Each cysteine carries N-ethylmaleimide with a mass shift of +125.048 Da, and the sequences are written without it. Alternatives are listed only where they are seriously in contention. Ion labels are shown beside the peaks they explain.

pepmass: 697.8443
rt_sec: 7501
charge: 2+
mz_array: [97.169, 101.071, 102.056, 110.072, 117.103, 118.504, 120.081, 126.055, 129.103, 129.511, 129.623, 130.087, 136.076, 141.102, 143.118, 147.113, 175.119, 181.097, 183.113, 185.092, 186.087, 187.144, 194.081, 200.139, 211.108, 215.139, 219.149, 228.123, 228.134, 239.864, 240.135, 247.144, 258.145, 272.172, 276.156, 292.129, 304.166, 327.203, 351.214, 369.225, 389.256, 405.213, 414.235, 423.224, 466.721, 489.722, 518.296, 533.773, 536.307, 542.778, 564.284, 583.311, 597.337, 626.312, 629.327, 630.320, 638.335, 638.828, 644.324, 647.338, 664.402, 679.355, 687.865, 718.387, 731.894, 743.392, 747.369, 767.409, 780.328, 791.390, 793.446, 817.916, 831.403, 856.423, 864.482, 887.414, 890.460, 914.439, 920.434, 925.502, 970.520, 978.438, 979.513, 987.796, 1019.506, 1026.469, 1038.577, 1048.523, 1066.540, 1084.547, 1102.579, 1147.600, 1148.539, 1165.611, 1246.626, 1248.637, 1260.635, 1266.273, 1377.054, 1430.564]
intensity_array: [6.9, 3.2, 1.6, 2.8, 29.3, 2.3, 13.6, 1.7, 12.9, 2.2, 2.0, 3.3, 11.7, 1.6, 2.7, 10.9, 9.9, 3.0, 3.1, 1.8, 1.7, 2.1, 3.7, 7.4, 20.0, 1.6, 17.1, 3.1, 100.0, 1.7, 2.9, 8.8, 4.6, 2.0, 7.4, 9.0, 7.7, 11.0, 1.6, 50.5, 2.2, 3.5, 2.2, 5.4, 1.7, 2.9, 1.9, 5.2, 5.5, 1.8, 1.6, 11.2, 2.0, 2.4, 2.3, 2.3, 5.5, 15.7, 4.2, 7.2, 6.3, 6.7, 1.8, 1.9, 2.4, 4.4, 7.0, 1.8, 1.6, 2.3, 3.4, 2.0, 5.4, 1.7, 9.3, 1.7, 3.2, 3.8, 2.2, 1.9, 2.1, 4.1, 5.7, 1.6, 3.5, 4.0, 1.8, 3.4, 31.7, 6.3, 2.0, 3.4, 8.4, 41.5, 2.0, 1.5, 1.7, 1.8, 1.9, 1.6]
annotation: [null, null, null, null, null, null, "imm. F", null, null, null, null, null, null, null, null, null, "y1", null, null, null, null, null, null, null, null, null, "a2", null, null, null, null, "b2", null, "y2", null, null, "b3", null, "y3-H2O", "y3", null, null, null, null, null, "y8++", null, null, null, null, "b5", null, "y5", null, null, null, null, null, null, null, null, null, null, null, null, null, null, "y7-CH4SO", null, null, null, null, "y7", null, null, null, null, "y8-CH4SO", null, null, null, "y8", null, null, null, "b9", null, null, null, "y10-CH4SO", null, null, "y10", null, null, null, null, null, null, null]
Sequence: FVGLM(ox)SM(ox)IDPPR
Posterior probability: 99%
Mods: oxidation on M5 and oxidation on M7; Molecular formula: C61H99N15O18S2; Theoretical neutral mass: 1393.6734 Da; Precursor error: +0.5 ppm; Explained intensity: 22%; Cleavages seen: 8 of 11
Further peaks fit a co-eluting peptide: VQVSDAEKLFEK [z=2] - y1 (147.113), b2 (228.134), y2 (276.156), b3 (327.203), b4 (414.235), y3 (423.224), y4 (536.307), y5 (664.402), y6 (793.446), y7 (864.482), b9 (970.520), y8 (979.513), y9 (1066.540), y10 (1165.611), b11 (1246.626)

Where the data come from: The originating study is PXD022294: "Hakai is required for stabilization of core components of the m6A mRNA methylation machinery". The sample was obtained from Drosophila melanogaster. The sample: strain: S2R+; material: cells; genotype: control knockdown (lacZ dsRNA). Proteins were proteolysed with trypsin. Peptides were fragmented with HCD and the spectra were recorded on Q Exactive Plus.